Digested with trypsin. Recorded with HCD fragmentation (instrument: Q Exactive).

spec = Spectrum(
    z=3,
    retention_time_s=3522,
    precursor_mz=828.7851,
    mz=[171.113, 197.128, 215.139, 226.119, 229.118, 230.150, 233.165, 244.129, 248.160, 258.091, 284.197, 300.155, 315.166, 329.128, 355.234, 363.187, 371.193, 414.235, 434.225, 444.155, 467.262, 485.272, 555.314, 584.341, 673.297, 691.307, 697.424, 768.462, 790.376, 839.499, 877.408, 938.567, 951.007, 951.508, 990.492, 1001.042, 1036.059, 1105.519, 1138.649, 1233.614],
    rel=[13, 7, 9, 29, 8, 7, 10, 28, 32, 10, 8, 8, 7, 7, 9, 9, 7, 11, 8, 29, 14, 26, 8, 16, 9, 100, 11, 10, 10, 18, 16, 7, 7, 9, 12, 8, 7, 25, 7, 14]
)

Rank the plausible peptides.
GIDKAVIAAVEALKDLSVPC(+57.02)ADTK, firm, 99%

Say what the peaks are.
y2 = 248.160 | y3 = 363.187 | y4 = 434.225 | y6 = 691.307 | y7 = 790.376 | y8 = 877.408 | y9 = 990.492 | y10 = 1105.519 | y11 = 1233.614 | y18 2+ = 951.007 | y20 2+ = 1036.059 | b2 = 171.113 | b4 = 414.235 | b5 = 485.272 | b6 = 584.341 | b7 = 697.424 | b8 = 768.462 | b9 = 839.499 | b10 = 938.567 | b12 = 1138.649 | y2-H2O = 230.150 | y6-H2O = 673.297 | b5-H2O = 467.262 | internal VP = 197.128 | internal ID = 229.118 | internal DK = 244.129 | internal PC(+57.02) = 258.091 | internal AVI = 284.197 | internal AVE = 300.155 | internal DKA = 315.166 | internal PC(+57.02)A = 329.128 | internal AVIA = 355.234 | internal AAVE = 371.193 | internal PC(+57.02)AD = 444.155 | y18 2+ iso1 = 951.508

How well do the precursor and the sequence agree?
Error in ppm: +1.2 (calculated m/z 828.7841).